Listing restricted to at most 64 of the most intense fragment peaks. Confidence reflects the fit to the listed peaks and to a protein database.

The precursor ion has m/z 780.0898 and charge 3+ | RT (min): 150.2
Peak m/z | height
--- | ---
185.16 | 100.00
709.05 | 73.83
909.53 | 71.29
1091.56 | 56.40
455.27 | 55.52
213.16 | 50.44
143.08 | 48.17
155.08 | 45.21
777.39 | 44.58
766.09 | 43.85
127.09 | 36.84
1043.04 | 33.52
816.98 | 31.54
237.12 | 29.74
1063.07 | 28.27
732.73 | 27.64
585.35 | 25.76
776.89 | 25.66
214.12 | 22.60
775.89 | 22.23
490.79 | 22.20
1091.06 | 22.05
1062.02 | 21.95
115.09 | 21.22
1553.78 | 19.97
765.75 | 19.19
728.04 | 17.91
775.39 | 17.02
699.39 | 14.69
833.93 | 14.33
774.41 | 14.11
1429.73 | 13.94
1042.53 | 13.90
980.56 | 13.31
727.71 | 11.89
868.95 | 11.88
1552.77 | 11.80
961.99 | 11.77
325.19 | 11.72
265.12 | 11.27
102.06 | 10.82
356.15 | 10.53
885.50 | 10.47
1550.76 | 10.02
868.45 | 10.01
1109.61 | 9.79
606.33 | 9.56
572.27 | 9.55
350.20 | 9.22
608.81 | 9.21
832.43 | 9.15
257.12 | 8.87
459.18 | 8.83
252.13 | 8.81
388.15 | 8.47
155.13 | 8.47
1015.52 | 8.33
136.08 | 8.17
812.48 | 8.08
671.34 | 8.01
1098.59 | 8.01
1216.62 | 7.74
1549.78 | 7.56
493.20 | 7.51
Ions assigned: y5 = 585.35, y6 = 699.39, y6²⁺ = 350.20, y7 = 812.48, y8 = 909.53, y8²⁺ = 455.27, y9 = 980.56, y9²⁺ = 490.79, y10 = 1109.61, y15²⁺ = 816.98, y16²⁺ = 885.50, y19²⁺ = 1063.07, y19³⁺ = 709.05, y20²⁺ = 1098.59, y20³⁺ = 732.73, b1 = 143.08, b2 = 214.12, b9 = 1015.52, b13 = 1429.73, b11-H2O²⁺ = 606.33, b16-H2O²⁺ = 868.45, b16-NH3²⁺ = 868.95, a1 = 115.09, parent-NH3³⁺ = 774.41, internal PLN = 325.19, internal PEE = 356.15, internal PEEH = 493.20, Imm-E = 102.06
Top hit: (+43.01)-VAPEEHPVLLTEAPLNPKANR
Certainty: 99%
Chemical formula: C103H168N30O32 | Calculated monoisotopic mass: 2337.2441 Da | Explained intensity: 43% | Cleavages seen: 11 of 20 | Residues the ladder does not order: P3-E5, P7-L9, L10-T11, P17-R21

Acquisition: Sample origin: Homo sapiens. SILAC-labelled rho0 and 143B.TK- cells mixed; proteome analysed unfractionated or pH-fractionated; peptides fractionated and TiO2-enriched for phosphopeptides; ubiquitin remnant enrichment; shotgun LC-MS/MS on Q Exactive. Sample conditions: material: cells; strain: 143B.TK- and its rho0 derivative (mixed); method: SILAC labelling, Q Exactive; silac mix: rho0 cells versus parental 143B.TK- cells. Enzyme used for proteolysis: trypsin. The fragmentation method was HCD.